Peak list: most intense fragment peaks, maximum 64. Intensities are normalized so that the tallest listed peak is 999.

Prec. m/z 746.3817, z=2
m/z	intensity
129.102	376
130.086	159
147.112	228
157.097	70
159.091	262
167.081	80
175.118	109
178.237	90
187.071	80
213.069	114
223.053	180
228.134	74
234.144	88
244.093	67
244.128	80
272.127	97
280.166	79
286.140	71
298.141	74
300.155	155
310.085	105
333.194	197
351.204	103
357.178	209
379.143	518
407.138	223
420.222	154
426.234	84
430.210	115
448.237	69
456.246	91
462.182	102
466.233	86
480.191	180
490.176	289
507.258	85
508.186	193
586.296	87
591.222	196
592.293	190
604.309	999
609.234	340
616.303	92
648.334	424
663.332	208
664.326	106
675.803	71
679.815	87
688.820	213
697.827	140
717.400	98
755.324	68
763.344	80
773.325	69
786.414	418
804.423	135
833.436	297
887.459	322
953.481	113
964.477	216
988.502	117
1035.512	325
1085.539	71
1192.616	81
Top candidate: ADIGVAMGIAGSDVSK isolated at M+1
Conf.: high, 90%
Elemental formula: C62H107N17O23S; Calculated monoisotopic mass: 1489.7446 Da; Matched intensity: 26%; Residues the ladder does not order: A1-D2, G8-I9, G11-S12, D13-V14
Fragment matches: 129.102 -> y1-H2O; 130.086 -> y1-NH3; 147.112 -> y1; 187.071 -> b2; 228.134 -> int(GVA); 234.144 -> y2; 286.140 -> int(DIG); 300.155 -> b3; 357.178 -> b4; 448.237 -> y4; 456.246 -> b5; 592.293 -> y6; 663.332 -> y7; 833.436 -> y9; 964.477 -> y10; 1035.512 -> y11

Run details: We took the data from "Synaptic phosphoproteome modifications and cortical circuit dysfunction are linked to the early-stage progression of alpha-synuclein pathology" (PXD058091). Taxonomy: Mus musculus. Sample details: strain: C57; material: sensorimotor cortex homogenate; treatment: alpha-synuclein preformed fibrils; time: 3 months post-injection; extract: phosphopeptide enrichment (PolyMAC). The digestion used trypsin. Spectra were recorded on Orbitrap Fusion Lumos using HCD fragmentation.